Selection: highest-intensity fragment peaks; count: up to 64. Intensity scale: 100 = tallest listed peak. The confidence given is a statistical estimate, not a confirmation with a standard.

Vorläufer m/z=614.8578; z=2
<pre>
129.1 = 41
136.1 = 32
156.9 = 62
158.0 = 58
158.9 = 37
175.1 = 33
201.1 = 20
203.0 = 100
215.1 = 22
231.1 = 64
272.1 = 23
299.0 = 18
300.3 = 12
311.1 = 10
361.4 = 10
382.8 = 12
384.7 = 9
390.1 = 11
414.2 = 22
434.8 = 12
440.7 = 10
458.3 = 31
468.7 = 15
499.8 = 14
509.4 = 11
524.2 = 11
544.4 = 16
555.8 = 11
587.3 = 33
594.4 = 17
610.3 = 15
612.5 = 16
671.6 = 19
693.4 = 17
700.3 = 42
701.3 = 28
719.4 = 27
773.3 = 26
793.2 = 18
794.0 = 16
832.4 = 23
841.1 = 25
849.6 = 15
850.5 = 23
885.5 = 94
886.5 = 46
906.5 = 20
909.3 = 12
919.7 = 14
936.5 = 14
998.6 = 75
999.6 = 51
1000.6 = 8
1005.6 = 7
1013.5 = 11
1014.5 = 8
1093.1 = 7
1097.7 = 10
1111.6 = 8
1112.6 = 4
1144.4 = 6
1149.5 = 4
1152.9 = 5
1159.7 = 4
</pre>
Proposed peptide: MVIGQLEGILR
Posterior probability: 99%
Chemical formula: C54H97N15O15S
Calculated mass: 1227.7009 Da
Precursor mass error: +0.1 ppm
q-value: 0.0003
From protein: Inhibitory synaptic factor 1 (Insyn1, Q8CD60)
Position in protein: 31-41
Neutral mass: 1227.701 Da
Residues the ladder does not order: G4-Q5, G8-L10
Explained peaks: 175.1 is y1; 458.3 is y4; 587.3 is y5; 700.3 is y6; 885.5 is y8; 998.6 is y9; 499.8 is y9^2+; 1097.7 is y10; 231.1 is b2; 203.0 is a2; 886.5 is y8 isotope; 999.6 is y9 isotope

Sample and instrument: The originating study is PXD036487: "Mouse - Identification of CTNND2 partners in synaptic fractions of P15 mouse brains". Sample: Mus musculus. The enzyme used for digestion was trypsin. Spectra were recorded on Orbitrap Fusion using HCD fragmentation. Fragments were measured at unit resolution, so match them within 0.5 m/z.